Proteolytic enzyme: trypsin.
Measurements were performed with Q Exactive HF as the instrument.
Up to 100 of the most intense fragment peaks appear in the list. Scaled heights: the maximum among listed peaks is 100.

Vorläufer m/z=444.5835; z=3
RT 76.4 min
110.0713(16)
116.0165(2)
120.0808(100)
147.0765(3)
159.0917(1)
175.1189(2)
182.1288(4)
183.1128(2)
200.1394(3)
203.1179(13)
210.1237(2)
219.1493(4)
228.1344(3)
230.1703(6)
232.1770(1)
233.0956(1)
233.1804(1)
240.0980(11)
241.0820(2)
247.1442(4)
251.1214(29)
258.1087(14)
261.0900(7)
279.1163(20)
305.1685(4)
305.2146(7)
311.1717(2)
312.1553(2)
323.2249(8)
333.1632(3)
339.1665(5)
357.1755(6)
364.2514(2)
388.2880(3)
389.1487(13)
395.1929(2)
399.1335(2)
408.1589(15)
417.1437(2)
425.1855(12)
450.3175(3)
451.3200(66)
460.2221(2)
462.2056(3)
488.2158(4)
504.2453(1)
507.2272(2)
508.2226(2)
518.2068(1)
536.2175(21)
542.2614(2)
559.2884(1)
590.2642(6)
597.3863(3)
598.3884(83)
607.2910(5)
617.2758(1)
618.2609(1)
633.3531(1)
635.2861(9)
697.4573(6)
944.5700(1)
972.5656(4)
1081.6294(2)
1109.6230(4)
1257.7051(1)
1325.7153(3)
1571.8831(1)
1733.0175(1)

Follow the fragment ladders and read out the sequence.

The precursor's neutral mass is 1330.729 Da, given m/z 444.5835 and charge 3+.

Reading from the C-terminal end, the y series starts at water plus a proton (19.018):
y1 451.3200: +432.3022 = K(+304.21)
y2 598.3884: +147.0684 = F
y3 697.4573: +99.0689 = V
From: last y ion; to: whole peptide (MH+); difference: 634.28 = a gap, not read here

b series, N-terminal end first, starting from the mass of a proton (1.007):
b2 279.1163: +278.1090 = perhaps D + Y, or F + M (order unknown)
b3 408.1589: +129.0426 = E
b4 536.2175: +128.0586 = Q
b5 635.2861: +99.0686 = V
The gap from the last b ion to the whole peptide (MH+, less water) is 678.44, which corresponds to a gap, not read here

From these steps alone: [278.1090]EQVVFK(+304.21).

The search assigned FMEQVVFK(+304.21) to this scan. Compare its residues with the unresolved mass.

The gap of 278.1090 is FM, calculated 278.109.
The whole peptide comes to 1330.728 Da, against 1330.729 measured.

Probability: 99%
Explained peaks:
| m/z | ion |
|---|---|
| 120.0808 | Imm-F |
| 200.1394 | internal QV-CO |
| 219.1493 | internal VF-CO |
| 228.1344 | internal QV |
| 233.0956 | internal ME-CO |
| 240.0980 | internal EQ-H2O |
| 247.1442 | internal VF |
| 251.1214 | a2 |
| 258.1087 | internal EQ |
| 261.0900 | internal ME |
| 279.1163 | b2 |
| 305.2146 | whole tag |
| 339.1665 | internal EQV-H2O |
| 357.1755 | internal EQV |
| 389.1487 | internal MEQ |
| 408.1589 | b3 |
| 451.3200 | y1 |
| 488.2158 | internal MEQV |
| 508.2226 | a4 |
| 518.2068 | b4-H2O |
| 536.2175 | b4 |
| 598.3884 | y2 |
| 607.2910 | a5 |
| 617.2758 | b5-H2O |
| 618.2609 | b5-NH3 |
| 635.2861 | b5 |
| 697.4573 | y3 |